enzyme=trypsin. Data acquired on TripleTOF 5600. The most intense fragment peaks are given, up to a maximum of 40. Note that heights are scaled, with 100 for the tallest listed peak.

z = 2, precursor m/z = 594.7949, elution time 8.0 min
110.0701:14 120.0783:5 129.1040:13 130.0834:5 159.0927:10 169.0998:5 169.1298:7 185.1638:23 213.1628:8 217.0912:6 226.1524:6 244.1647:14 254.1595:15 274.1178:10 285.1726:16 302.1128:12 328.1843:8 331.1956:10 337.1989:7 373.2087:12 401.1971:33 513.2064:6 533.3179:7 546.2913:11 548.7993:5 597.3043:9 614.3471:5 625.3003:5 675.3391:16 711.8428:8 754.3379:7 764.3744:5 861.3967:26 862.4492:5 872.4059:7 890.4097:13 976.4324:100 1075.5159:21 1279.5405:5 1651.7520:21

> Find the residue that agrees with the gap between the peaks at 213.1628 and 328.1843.
The spacing of 115.0215 matches aspartate (D), whose residue mass is 115.0269.

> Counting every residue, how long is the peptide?
10 residues in total.

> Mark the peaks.
y(2)+ +PK 244.1647; y(3)+ +S 331.1956; y(5)+ +NT 546.2913; y(6)+ +E 675.3391; y(7)+ +W 861.3967; y(8)+ +D 976.4324; y(9)+ +V 1075.5159; b(2)+ +IV 213.1628; b(3)+ +D 328.1843; y(2)-H2O+ 226.1524; b(5)-H2O+ 625.3003; a(2)+ 185.1638; internal DW-CO 274.1178; internal DW 302.1128; imm. W 159.0927

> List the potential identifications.
IVDWENTSPK (probable, 90%)

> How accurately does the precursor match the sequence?
Referenced to the computed m/z of 594.7984, the error is -5.9 ppm.